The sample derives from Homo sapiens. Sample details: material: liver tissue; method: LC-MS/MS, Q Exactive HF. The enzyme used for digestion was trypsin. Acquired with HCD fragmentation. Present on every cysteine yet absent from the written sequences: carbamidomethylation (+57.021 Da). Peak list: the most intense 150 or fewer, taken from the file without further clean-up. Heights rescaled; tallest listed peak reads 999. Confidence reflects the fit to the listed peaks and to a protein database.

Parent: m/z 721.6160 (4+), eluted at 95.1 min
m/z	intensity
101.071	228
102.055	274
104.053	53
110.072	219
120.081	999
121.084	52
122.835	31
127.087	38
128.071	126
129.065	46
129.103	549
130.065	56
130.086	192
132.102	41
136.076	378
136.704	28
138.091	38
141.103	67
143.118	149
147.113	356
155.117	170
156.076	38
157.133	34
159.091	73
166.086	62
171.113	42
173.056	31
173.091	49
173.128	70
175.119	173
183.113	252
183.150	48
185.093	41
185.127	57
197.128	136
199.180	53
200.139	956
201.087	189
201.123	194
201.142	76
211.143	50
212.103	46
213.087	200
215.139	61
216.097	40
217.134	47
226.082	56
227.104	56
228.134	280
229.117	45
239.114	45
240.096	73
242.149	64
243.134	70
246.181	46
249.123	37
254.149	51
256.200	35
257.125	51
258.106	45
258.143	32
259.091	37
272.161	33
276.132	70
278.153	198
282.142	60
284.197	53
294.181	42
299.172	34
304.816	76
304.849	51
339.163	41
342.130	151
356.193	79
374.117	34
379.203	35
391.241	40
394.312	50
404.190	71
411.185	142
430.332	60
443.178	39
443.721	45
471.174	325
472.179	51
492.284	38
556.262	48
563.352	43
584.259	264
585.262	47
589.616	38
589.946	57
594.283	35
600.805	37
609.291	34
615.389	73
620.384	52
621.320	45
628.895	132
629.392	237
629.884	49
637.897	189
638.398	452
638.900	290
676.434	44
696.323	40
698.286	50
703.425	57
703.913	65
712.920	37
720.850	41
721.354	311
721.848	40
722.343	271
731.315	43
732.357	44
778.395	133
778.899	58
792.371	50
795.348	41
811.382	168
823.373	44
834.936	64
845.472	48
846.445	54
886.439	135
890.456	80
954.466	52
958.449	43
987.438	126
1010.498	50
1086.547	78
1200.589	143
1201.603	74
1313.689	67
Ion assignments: 147.113 y1, 278.153 y2, 391.241 y3, 492.284 y4, 621.320 y5, 886.439 y7, 443.721 y7^2, 1086.547 y9, 1200.589 y10, 600.805 y10^2, 1313.689 y11, 778.395 y13^2, 834.936 y14^2, 228.134 b2, 698.286 b6, 811.382 b7, 958.449 b8, 129.103 y1-H2O, 130.086 y1-NH3, 732.357 y6-NH3, 890.456 y15-NH3^2, 954.466 y16-NH3^2, 200.139 a2, 342.130 int PDE, 356.193 int QLN, 374.117 int DEE, 404.190 int FQQ, 101.071 imm Q, 102.055 imm E, 104.053 imm M, 110.072 imm H, 120.081 imm F, 121.084 imm F isotope, 201.142 a2 isotope, 778.899 y13^2 isotope, 1201.603 y10 isotope
ID: NLPDEEIFQQLNQLNSLHQETIMK selected as M+1, 0.90
Chemical formula: C125H200N34O42S
Intensity explained: 42%
Source protein: COMM domain-containing protein 8 (COMMD8, Q9NX08)
Taxon: Homo sapiens
Stretches of unproven order: N1-L2, P3-E6, N12-Q13, S16-L17, H18-Q19